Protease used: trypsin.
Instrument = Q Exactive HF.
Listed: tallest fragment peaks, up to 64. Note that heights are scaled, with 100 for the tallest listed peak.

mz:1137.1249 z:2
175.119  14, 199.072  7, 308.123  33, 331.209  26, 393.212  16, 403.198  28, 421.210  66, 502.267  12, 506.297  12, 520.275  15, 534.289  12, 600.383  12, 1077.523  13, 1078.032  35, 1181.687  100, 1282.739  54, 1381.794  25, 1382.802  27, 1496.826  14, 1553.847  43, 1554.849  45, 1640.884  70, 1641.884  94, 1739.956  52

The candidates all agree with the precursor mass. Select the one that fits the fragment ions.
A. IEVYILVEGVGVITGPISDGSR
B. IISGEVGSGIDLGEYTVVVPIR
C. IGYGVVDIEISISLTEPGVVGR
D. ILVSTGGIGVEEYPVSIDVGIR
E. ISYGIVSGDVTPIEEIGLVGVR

Selected: E, ISYGIVSGDVTPIEEIGLVGVR. Matched ions (b and y): 1 for A, 1 for B, 2 for C, 1 for D and 12 for E.

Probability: 0.99
Peak annotations: y11 at 1181.687, y16 13C at 1641.884, y16 at 1640.884, b4 at 421.210, y12 at 1282.739, y17 at 1739.956, y15 13C at 1554.849, y15 at 1553.847, internal SYG at 308.123, b4-H2O at 403.198, y13 13C at 1382.802, y3 at 331.209, y13 at 1381.794, a4 at 393.212, y14 at 1496.826, y1 at 175.119, b5 at 534.289, y6 at 600.383, a5 at 506.297